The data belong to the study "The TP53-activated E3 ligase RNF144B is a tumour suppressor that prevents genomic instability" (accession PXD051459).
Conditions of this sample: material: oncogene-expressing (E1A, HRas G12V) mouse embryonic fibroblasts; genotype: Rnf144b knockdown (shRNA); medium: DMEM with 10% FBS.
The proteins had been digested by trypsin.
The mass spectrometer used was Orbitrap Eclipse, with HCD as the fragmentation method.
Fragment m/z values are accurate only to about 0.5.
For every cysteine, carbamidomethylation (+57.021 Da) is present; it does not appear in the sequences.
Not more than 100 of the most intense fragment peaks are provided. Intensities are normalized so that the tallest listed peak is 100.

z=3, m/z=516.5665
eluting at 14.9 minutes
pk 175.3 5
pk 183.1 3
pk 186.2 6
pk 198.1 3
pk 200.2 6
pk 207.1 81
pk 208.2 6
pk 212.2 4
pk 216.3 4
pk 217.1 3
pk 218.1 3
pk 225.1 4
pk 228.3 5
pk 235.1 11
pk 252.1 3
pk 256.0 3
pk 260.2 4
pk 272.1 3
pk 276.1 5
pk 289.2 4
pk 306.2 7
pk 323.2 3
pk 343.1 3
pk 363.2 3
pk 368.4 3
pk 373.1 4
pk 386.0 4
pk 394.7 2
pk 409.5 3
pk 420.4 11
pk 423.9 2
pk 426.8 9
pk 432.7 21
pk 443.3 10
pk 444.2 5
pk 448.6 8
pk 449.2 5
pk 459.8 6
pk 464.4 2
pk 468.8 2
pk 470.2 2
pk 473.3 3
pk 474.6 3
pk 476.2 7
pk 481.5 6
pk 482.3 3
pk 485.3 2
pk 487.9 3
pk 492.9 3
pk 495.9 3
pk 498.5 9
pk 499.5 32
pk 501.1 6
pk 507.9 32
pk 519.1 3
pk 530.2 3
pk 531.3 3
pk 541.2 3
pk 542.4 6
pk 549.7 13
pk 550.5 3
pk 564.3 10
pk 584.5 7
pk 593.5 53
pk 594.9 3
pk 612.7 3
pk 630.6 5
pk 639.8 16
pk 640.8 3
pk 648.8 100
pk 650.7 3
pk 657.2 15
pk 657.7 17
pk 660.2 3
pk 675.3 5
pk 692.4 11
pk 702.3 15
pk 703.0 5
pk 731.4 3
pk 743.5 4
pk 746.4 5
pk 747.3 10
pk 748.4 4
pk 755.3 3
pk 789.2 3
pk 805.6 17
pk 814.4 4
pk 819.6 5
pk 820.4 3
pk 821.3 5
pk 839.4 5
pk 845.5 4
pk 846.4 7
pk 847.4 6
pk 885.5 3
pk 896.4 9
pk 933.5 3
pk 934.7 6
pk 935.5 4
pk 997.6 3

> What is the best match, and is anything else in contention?
SFQSTTGHCVHMR (near certain)

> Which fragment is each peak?
207.1: a2
235.1: b2
306.2: y2
363.2: b3
420.4: y6(2+)
443.3: y3
448.6: y7(2+)
499.5: y8(2+)
542.4: y4
549.7: y9(2+)
593.5: y10(2+)
648.8: y11-18(2+) or y11-17(2+)
657.7: y11(2+)
702.3: y5
839.4: y6
846.4: b8
896.4: y7

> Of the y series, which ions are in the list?
y2, y3, y4, y5, y6, y7, y8, y9, y10 and y11.

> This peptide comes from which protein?
Heterogeneous nuclear ribonucleoprotein H2 (Hnrnph2, P70333), residues 282 to 294.